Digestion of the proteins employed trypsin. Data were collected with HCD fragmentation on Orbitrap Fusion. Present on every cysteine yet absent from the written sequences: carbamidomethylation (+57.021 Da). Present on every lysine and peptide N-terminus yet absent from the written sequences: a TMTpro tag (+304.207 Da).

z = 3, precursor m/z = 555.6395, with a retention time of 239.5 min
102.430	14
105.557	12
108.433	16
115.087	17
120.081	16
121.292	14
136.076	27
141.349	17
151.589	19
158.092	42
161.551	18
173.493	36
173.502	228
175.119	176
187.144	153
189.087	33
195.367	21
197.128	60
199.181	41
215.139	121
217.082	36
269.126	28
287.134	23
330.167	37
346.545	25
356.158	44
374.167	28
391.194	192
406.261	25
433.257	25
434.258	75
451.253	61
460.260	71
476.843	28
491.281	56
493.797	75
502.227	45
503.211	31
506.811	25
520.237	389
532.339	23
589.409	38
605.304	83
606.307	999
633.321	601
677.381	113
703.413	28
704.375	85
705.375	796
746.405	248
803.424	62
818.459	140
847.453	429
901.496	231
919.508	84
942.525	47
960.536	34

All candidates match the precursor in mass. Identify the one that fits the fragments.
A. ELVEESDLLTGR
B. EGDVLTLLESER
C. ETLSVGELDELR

B, which is EGDVLTLLESER. Matched ions (b and y): 2 for A, 13 for B and 2 for C.

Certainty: very strong, 99%
Peak assignments:
m/z 606.307: b3
m/z 705.375: b4
m/z 633.321: y5
m/z 847.453: y7
m/z 520.237: y4
m/z 746.405: y6
m/z 901.496: b6-H2O
m/z 391.194: y3
m/z 175.119: y1
m/z 187.144: internal LT-CO
m/z 818.459: b5
m/z 215.139: internal LT
m/z 677.381: a4
m/z 919.508: b6
m/z 434.258: b1
m/z 197.128: internal LT-H2O
m/z 491.281: b2
m/z 942.525: y8-H2O
m/z 502.227: y4-H2O
m/z 158.092: y1-NH3
m/z 330.167: internal LES
m/z 217.082: internal ES
m/z 960.536: y8
m/z 189.087: internal ES-CO
m/z 503.211: y4-NH3
m/z 374.167: y3-NH3
m/z 406.261: a1
m/z 287.134: y2-NH3